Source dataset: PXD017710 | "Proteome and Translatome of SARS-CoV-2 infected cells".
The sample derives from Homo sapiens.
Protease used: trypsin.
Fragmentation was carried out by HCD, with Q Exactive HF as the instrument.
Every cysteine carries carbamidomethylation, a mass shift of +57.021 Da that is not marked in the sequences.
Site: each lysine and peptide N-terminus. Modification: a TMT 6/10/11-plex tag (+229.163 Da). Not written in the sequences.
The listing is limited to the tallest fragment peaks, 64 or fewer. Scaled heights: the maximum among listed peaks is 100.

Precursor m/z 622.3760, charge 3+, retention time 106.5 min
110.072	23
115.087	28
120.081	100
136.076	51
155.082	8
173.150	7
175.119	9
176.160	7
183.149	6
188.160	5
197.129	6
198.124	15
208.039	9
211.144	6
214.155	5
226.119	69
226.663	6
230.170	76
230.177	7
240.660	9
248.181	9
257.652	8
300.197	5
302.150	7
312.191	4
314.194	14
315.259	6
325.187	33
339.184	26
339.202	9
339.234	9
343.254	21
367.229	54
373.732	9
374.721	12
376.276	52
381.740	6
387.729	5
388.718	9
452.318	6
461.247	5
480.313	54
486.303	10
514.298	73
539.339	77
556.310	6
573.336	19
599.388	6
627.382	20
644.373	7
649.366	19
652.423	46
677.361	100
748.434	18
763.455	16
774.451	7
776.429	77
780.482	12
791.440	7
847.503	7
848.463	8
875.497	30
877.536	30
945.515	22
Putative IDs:
#1 HFYVVIPQIYK 99%
PTMs: only the fixed ones
Molecular formula: C87[13C]8H143N17[15N]2O19
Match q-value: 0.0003
Species: Homo sapiens
Precursor neutral mass: 1864.106 Da
Labelled peaks: H immonium (110.07), F immonium (120.08), Y immonium (136.08), internal-IP-CO (183.15), internal-PQ-CO (198.12), internal-IP (211.14), internal-PQ (226.12), intact tag (230.17), b2 2+ (257.65), b3 2+ (339.18), internal-IPQ (339.20), a1 (339.23), b1 (367.23), y1 (376.28), b4 2+ (388.72), a2 (486.30), b2 (514.30), y2 (539.34), a3 (649.37), y3 (652.42), b3 (677.36), a4 (748.43), y4-NH3 (763.46), b4 (776.43), y4 (780.48), a5 (847.50), b5 (875.50), y5 (877.54)